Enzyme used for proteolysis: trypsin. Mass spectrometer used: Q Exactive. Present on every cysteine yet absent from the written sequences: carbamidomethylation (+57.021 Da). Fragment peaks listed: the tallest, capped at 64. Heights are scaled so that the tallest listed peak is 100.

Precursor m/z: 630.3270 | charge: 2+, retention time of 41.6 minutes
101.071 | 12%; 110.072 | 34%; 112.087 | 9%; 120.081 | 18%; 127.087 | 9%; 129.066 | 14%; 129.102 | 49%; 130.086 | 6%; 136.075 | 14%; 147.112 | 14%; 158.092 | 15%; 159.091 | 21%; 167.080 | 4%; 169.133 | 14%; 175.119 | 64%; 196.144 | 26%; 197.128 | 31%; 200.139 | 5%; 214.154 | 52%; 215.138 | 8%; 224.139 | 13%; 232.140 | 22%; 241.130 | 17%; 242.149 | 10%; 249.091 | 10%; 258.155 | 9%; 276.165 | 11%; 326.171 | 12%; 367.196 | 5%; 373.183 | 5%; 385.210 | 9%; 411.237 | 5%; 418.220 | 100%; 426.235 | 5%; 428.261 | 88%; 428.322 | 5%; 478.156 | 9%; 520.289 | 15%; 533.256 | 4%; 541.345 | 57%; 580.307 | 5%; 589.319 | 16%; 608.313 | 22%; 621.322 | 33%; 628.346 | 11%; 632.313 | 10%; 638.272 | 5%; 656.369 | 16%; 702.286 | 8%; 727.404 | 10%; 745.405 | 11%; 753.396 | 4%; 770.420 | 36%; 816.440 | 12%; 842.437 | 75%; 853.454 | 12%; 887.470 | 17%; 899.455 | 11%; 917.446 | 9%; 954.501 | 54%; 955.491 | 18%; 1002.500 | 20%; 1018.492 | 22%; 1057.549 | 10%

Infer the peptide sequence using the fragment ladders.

A precursor at m/z 630.3270 with charge 2+ means a neutral mass of 1258.639 Da.

y fragments, read from the C-terminus, starting with one water and one proton (19.018):
y1 175.119: +156.101 = R
y3 418.220: +243.101 = a gap that fits D + Q, or E + N, or G + W (order open)
y4 533.256: +115.036 = D
y5 632.313: +99.057 = V
y6 745.405: +113.092 = L/I
y7 816.440: +71.035 = A
y8 887.470: +71.030 = A
y9 1002.500: +115.030 = D
Gap between the last y ion and the whole peptide (MH+): 257.15 = a gap that fits E + K, or R + T (order open)

Starting from a proton (1.007), the b series reads from the N-terminus:
b2 258.155: +257.148 = a gap that fits E + K, or R + T (order open)
b3 373.183: +115.028 = D
b? 628.346: +255.163 = a gap that fits R + V (order open)
b? 727.404: +99.058 = V
b? 842.437: +115.033 = D
b? 899.455: +57.018 = G
From the end of the b ladder to the whole peptide (MH+, less water): 342.18 = a gap that fits R + W (order open)

The complement of y 175.119 lies 186.08 from b 899.455: W

Result: [257.148]DAALVDGWR, incomplete where a mass is shown. Any L could be I.

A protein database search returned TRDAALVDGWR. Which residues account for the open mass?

TR accounts for the 257.148 gap (calc. 257.149).
Its calculated mass is 1258.642 Da, and the precursor gives 1258.639.

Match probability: 99%
Explained peaks: 112.09: immonium R-NH3, 158.09: y1-NH3, 159.09: immonium W, 175.12: y1, 241.13: b2-NH3, 258.16: b2, 373.18: b3, 385.21: int. LVDG, 418.22: y3, 533.26: y4, 621.32: prec-H2O 2+, 628.35: b6, 632.31: y5, 727.40: b7, 745.41: y6, 816.44: y7, 842.44: b8, 887.47: y8, 899.46: b9, 1002.50: y9
Probably mixed in: QITM(+15.99)NDLPVGR (2+), giving 232.14: y2, 242.15: b2, 428.26: y4, 541.35: y5, 656.37: y6, 770.42: y7, 917.45: y8, 1018.49: y9